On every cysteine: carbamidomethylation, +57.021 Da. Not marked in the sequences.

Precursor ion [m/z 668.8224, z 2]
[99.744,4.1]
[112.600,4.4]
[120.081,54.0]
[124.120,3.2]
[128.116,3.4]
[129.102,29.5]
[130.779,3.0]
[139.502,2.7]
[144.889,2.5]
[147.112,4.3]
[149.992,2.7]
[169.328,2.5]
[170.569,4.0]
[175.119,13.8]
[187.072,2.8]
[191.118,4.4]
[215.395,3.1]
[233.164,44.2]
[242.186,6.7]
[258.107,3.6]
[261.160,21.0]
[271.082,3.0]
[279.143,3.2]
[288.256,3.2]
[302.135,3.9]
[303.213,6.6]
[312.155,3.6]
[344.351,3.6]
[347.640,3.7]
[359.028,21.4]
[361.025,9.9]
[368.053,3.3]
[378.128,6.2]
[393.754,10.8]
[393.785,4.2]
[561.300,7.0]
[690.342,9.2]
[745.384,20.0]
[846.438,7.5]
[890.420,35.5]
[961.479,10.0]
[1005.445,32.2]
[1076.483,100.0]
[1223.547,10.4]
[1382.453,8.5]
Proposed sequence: LFADAEEEEKR
Certainty: near certain, 99%
Monoisotopic mass: 1335.6307 Da | Bond coverage: 8 of 10 | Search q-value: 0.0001 | Measured neutral mass: 1335.630 Da
Peak labels:
[99.744,4.1] <n/a>
[112.600,4.4] <n/a>
[120.081,54.0] <imm F>
[124.120,3.2] <n/a>
[128.116,3.4] <n/a>
[129.102,29.5] <n/a>
[130.779,3.0] <n/a>
[139.502,2.7] <n/a>
[144.889,2.5] <n/a>
[147.112,4.3] <n/a>
[149.992,2.7] <n/a>
[169.328,2.5] <n/a>
[170.569,4.0] <n/a>
[175.119,13.8] <y1>
[187.072,2.8] <int AD>
[191.118,4.4] <n/a>
[215.395,3.1] <n/a>
[233.164,44.2] <a2>
[242.186,6.7] <n/a>
[258.107,3.6] <int ADA>
[261.160,21.0] <b2>
[271.082,3.0] <n/a>
[279.143,3.2] <n/a>
[288.256,3.2] <n/a>
[302.135,3.9] <n/a>
[303.213,6.6] <y2>
[312.155,3.6] <n/a>
[344.351,3.6] <n/a>
[347.640,3.7] <n/a>
[359.028,21.4] <n/a>
[361.025,9.9] <n/a>
[368.053,3.3] <n/a>
[378.128,6.2] <n/a>
[393.754,10.8] <n/a>
[393.785,4.2] <n/a>
[561.300,7.0] <y4>
[690.342,9.2] <y5>
[745.384,20.0] <n/a>
[846.438,7.5] <n/a>
[890.420,35.5] <y7>
[961.479,10.0] <n/a>
[1005.445,32.2] <y8>
[1076.483,100.0] <y9>
[1223.547,10.4] <y10>
[1382.453,8.5] <n/a>

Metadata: The biological material was derived from Schistosoma mansoni. Sample details: material: esophageal fragment of adult worm; time: adult, 45 days after mouse infection. Proteins were subjected to digestion with trypsin. Spectra were acquired on Q Exactive HF.